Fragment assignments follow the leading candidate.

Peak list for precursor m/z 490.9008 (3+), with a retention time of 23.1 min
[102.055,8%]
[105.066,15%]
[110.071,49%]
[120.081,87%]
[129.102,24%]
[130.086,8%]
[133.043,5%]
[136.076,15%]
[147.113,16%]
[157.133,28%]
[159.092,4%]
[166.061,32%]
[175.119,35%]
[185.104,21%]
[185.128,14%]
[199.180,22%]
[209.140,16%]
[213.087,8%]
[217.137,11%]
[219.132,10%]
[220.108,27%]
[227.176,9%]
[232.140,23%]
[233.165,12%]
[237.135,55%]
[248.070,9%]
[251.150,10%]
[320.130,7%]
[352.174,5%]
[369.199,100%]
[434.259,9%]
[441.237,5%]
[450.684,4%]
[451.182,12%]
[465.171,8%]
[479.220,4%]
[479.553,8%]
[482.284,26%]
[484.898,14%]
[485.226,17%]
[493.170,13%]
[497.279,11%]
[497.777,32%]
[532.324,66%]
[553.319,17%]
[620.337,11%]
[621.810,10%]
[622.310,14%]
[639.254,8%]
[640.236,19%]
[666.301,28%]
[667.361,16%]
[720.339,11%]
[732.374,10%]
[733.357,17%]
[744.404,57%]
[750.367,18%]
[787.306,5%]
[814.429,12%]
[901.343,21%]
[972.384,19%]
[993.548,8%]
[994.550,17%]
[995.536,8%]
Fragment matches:
369.199 y3
120.081 imm. F
110.071 imm. H
175.119 y1
157.133 int(AI-CO)
482.284 y4
232.140 y2
185.104 y3^2
901.343 b7-NH3
640.236 b5-NH3
972.384 b8-NH3
553.319 y5
485.226 p-NH3^3
667.361 y6
484.898 p-H2O^3
185.128 int(AI)
493.170 b4-NH3
451.182 b7-NH3^2
814.429 y7
251.150 int(IH)
102.055 imm. E
639.254 b5-H2O
320.130 b5-H2O^2
352.174 y3-NH3
787.306 b6-NH3
450.684 b7-H2O^2
Peptide matches:
  QEDHFFNAIHGR, very strong, 99%
PTMs: none
Elemental formula: C65H91N21O19
Precursor error: +0.4 ppm
Share of listed intensity explained: 48%
From protein: CYTH domain-containing protein (NEZAVI_LOCUS13029, A0A9P0HML7)
Protein's organism: Nezara viridula

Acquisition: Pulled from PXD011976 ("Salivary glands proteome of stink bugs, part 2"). Origin (species): Nezara viridula. Salivary gland proteomes of two phytophagous stink bugs, the invasive brown marmorated stink bug and the native southern green stink bug, were characterised by LC-MS/MS to compare salivary protein functions relevant to plant-insect interactions. This part of the dataset holds the southern green stink bug sample. Sample details: material: salivary glands; sex and stage: mature female; extract: soluble protein extract, trypsin digest. Cleavage enzyme: trypsin. Which instrument? Q Exactive Plus.